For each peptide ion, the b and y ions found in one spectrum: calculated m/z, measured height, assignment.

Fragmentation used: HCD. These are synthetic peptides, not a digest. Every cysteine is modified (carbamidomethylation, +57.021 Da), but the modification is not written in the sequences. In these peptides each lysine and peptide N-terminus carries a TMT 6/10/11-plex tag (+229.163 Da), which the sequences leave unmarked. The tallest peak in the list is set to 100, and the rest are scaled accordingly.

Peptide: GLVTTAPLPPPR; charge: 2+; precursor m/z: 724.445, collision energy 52
175.119 = 39 <y1>
272.172 = 21 <y2>
287.192 = 100 <b1>
369.224 = 28 <y3>
400.276 = 97 <b2>
466.277 = 41 <y4>
499.344 = 54 <b3>
579.361 = 2 <y5>
600.392 = 33 <b4>
676.414 = 5 <y6>
701.440 = 37 <b5>
747.451 = 3 <y7>
772.477 = 21 <b6>

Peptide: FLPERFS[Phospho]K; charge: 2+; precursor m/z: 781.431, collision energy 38
376.276 = 58 <y1>
377.239 = 93 <b1>
423.725 = 4 <y4^2>
436.763 = 9 <b5^2>
490.323 = 100 <b2>
543.274 = 4 <y2>
716.418 = 18 <b4>
872.519 = 15 <b5>

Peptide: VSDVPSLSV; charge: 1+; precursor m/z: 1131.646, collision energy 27
329.239 = 10 <b1>
416.271 = 5 <b2>
502.287 = 12 <y5>
531.298 = 66 <b3>
601.356 = 2 <y6>
630.366 = 100 <b4>
727.419 = 5 <b5>
803.415 = 1 <y8>
814.451 = 9 <b6>
927.535 = 22 <b7>
1014.567 = 12 <b8>

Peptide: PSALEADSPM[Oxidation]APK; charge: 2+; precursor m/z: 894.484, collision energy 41
327.223 = 1 <b1>
376.276 = 24 <y1>
414.255 = 26 <b2>
473.328 = 100 <y2>
485.292 = 40 <b3>
544.366 = 17 <y3>
598.376 = 25 <b4>
727.419 = 30 <b5>
788.454 = 2 <y5>
798.456 = 12 <b6>
875.486 = 1 <y6>
913.483 = 34 <b7>
1000.515 = 12 <b8>
1097.568 = 2 <b9>

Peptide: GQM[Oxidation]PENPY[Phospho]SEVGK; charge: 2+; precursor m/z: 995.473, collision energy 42
287.192 = 39 <b1>
376.276 = 33 <y1>
415.250 = 100 <b2>
433.297 = 82 <y2>
532.366 = 39 <y3>
544.765 = 6 <y7^2>
562.286 = 17 <b3>
661.408 = 13 <y4>
748.440 = 25 <y5>
788.381 = 5 <b5>
902.424 = 9 <b6>
991.470 = 4 <y6>
1088.523 = 35 <y7>
1202.566 = 6 <y8>
1331.608 = 2 <y9>
1428.661 = 6 <y10>